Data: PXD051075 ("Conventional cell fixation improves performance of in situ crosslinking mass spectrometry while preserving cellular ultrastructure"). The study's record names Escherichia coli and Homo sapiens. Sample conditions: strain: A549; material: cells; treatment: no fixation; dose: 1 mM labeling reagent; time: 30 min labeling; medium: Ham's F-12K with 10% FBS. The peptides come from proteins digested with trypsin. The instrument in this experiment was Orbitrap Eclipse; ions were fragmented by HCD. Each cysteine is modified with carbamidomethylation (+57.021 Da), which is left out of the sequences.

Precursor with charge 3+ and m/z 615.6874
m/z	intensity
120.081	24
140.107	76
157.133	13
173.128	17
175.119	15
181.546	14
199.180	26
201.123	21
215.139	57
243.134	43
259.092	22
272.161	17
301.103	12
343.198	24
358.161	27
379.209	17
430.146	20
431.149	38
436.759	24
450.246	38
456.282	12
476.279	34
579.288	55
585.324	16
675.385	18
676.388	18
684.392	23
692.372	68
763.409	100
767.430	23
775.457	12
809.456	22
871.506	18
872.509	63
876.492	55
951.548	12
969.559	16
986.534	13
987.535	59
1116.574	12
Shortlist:
  SK(prop)ALEVTK(prop)LAIEAGFR - 80%
Fragment ions: Imm-F = 120.081, int VT-CO = 173.128, y1 = 175.119, int VT = 201.123, int LE-CO = 215.139, int LE = 243.134, b2 = 272.161, b3 = 343.198, y3 = 379.209, y4 = 450.246, b4 = 456.282, b8-H2O++ = 476.279, y5 = 579.288, b5 = 585.324, b6 = 684.392, y6 = 692.372, y7 = 763.409, b7-H2O = 767.430, y8 = 876.492, b8-H2O = 951.548, b8 = 969.559